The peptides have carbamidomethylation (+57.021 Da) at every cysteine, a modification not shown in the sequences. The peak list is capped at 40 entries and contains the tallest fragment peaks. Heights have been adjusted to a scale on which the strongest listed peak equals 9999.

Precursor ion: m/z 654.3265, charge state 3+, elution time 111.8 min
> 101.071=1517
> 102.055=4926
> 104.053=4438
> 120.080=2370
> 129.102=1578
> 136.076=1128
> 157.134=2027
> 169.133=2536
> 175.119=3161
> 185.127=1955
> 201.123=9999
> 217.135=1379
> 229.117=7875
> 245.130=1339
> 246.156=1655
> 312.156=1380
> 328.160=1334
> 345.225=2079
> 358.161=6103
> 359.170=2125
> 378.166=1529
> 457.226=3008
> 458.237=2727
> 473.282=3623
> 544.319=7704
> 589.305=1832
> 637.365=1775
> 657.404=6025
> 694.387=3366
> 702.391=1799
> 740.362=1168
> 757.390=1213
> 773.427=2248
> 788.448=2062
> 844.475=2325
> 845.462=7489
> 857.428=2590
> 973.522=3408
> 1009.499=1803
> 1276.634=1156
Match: DLEVVESSEQGMLAQVAR (confident, 99%)
Mods: none
Elemental formula: C81H137N23O31S
Theoretical neutral mass: 1959.9572 Da
Mass error: +0.3 ppm
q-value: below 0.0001
Neutral mass: 1959.958 Da
Stretches of unproven order: D1-L2, V5-E6, S7-E9
Annotated peaks: 175.12 (y1) | 246.16 (y2) | 345.23 (y3) | 473.28 (y4) | 544.32 (y5) | 657.40 (y6) | 788.45 (y7) | 845.46 (y8) | 973.52 (y9) | 1276.63 (y12) | 229.12 (b2) | 358.16 (b3) | 457.23 (b4) | 201.12 (a2) | 157.13 (internal LA-CO) | 185.13 (internal LA) | 217.14 (internal ML-CO) | 245.13 (internal ML) | 101.07 (imm(Q)) | 102.06 (imm(E)) | 104.05 (imm(M))

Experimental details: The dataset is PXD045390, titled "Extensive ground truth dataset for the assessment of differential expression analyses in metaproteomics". Protein digestion was performed with trypsin. Recorded with HCD fragmentation (instrument: Orbitrap Exploris 480).